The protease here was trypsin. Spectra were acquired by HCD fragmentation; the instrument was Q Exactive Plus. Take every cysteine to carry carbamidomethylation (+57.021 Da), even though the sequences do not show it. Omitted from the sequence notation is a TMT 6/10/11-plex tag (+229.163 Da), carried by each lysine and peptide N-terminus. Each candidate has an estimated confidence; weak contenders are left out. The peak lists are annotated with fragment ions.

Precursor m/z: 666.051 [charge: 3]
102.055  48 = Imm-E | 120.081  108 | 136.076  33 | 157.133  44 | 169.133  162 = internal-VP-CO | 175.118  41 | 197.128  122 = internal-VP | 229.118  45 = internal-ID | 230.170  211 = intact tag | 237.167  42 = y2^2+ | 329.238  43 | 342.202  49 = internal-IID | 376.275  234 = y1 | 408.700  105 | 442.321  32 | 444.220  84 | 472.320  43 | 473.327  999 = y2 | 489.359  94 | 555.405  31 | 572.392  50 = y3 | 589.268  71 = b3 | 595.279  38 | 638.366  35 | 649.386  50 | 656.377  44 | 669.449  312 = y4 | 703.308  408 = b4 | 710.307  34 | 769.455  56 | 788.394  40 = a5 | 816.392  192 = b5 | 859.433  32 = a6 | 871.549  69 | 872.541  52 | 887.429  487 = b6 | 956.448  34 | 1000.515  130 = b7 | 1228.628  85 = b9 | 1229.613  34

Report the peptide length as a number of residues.
Its length is 14 residues.

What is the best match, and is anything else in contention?
  EDDNIAIIDVPVPK: confident, 99%

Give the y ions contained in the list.
y1, y2, y3 and y4.